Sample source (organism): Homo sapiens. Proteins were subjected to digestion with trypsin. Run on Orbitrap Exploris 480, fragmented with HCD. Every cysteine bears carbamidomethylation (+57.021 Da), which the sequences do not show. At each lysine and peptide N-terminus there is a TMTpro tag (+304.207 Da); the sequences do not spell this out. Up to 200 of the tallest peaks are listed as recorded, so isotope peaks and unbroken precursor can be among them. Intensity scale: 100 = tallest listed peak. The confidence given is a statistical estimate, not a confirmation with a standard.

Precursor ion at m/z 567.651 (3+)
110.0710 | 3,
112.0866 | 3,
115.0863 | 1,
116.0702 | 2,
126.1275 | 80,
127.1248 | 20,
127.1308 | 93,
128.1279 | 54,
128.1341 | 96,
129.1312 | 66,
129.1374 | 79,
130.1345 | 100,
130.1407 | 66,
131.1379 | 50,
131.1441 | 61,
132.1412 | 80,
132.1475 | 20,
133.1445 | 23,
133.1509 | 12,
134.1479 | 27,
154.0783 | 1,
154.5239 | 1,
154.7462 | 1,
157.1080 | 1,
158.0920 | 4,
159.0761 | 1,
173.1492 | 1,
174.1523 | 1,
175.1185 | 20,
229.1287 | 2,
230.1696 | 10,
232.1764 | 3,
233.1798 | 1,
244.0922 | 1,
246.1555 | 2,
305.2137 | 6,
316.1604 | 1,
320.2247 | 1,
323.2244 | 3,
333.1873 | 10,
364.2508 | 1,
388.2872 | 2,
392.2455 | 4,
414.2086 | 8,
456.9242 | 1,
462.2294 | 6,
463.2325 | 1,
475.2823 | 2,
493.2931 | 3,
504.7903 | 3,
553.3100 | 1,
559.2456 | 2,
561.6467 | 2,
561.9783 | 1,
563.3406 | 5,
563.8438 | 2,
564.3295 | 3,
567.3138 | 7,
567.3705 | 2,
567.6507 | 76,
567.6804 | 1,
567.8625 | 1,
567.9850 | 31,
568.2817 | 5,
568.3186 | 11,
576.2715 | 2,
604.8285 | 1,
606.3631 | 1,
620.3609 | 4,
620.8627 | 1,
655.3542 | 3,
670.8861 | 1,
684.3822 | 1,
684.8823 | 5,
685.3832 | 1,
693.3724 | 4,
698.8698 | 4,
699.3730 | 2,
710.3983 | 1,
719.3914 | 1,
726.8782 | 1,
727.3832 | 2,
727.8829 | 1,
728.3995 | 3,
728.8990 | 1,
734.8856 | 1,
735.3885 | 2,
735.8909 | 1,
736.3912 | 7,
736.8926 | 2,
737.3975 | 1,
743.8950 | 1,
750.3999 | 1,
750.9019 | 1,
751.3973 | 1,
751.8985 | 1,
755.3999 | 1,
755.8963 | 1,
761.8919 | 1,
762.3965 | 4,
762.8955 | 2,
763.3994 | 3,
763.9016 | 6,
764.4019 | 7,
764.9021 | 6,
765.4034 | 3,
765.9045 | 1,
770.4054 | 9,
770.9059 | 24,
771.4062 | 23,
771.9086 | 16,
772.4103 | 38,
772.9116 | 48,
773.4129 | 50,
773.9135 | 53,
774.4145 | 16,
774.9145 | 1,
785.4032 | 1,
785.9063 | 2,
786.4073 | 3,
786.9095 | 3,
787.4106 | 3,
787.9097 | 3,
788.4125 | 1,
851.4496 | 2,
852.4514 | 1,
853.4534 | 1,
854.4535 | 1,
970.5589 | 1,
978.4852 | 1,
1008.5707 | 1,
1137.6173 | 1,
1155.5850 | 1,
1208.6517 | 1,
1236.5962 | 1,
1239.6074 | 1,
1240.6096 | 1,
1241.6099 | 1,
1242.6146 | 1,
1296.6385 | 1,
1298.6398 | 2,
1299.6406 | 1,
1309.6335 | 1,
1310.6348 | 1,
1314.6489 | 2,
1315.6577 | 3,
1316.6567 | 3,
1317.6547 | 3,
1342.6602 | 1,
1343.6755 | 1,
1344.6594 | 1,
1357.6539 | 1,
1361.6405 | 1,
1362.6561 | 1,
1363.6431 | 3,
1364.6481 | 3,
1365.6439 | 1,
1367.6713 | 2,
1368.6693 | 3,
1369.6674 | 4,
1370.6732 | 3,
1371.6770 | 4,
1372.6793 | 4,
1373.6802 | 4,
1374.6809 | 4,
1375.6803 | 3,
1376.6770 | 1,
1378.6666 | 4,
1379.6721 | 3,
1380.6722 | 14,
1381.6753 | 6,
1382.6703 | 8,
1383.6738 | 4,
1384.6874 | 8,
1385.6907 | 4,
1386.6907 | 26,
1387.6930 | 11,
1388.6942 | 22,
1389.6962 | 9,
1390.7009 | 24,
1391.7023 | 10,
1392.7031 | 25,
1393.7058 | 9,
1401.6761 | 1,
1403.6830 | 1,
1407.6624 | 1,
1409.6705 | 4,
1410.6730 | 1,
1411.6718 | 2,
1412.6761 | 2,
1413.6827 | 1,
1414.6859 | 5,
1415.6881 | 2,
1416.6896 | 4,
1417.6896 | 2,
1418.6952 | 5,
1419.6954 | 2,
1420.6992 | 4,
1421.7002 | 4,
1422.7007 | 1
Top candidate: STAQ(+0.98)KNESAR
Match confidence: confident
Modifications: deamidation on Q4
Elemental formula: C58[13C]14H123N17[15N]4O25
Share of listed intensity explained: 61%
Bonds covered: 9 of 9
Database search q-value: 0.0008
Protein: Myosin-11 (MYH11, P35749)
Species: Homo sapiens
Measured neutral mass: 1699.931 Da
Assigned peaks: 112.0866 Imm-R-NH3 | 126.1275 reporter ion | 127.1248 reporter ion | 127.1308 reporter ion | 128.1279 reporter ion | 128.1341 reporter ion | 129.1312 reporter ion | 129.1374 reporter ion | 130.1345 reporter ion | 130.1407 reporter ion | 131.1379 reporter ion | 131.1441 reporter ion | 132.1412 reporter ion | 132.1475 reporter ion | 133.1445 reporter ion | 133.1509 reporter ion | 134.1479 reporter ion | 157.1080 y1-H2O | 158.0920 y1-NH3 | 175.1185 y1 | 229.1287 y2-NH3 | 246.1555 y2 | 305.2137 tag ion | 316.1604 y3-NH3 | 333.1873 y3 | 364.2508 a1 | 392.2455 b1 | 462.2294 y4 | 463.2325 y4 13C | 475.2823 b2-H2O | 493.2931 b2 | 504.7903 y6++ | 559.2456 y5-NH3 | 561.6467 prec-H2O+++ | 561.9783 prec-H2O+++ 13C | 563.3406 b5++ | 563.8438 b5++ 13C | 564.3295 b3 | 567.6507 prec+++ | 567.9850 prec+++ 13C | 568.3186 prec+++ 13C2 | 576.2715 y5 | 604.8285 y8++ | 620.3609 b6++ | 620.8627 b6++ 13C | 655.3542 y9++ | 684.8823 b7++ | 685.3832 b7++ 13C | 693.3724 b4 | 719.3914 b8-H2O++ | 728.3995 b8++ | 728.8990 b8++ 13C | 755.3999 b9-NH3++ | 755.8963 b9-NH3++ 13C | 1008.5707 y6 | 1137.6173 y7 | 1208.6517 y8